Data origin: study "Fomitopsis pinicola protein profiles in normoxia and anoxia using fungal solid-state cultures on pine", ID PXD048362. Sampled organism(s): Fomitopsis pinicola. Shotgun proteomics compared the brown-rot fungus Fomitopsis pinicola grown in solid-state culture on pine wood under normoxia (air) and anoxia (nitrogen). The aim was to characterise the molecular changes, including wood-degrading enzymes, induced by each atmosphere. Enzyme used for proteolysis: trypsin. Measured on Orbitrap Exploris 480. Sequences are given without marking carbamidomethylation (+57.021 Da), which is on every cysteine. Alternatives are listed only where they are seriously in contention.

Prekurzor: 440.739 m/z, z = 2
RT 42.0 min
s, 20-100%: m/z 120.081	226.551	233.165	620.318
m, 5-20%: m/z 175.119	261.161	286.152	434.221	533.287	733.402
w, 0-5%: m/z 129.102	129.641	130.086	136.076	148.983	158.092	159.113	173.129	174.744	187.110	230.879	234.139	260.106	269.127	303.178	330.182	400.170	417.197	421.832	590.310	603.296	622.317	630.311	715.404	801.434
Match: FLSVMQR - 99%
PTMs: none; Theoretical neutral mass: 879.4637 Da; Bonds covered: 6 of 6; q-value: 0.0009; From protein: Ribosomal protein S8 (FOMPIDRAFT_1025602, S8DXF1); Neutral mass: 879.463 Da; Order not shown by the fragments: none
Explained peaks:
- imm F, 120.081
- y5, 620.318
- a2, 233.165
- y6, 733.402
- y3, 434.221
- y1, 175.119
- y4, 533.287
- b2, 261.161
- y2-NH3, 286.152
- internal-SV-CO, 159.113
- y2, 303.178
- internal-MQ, 260.106
- y3-NH3, 417.197
- b3-H2O, 330.182
- y5-NH3, 603.296
- internal-SV, 187.110
- y1-NH3, 158.092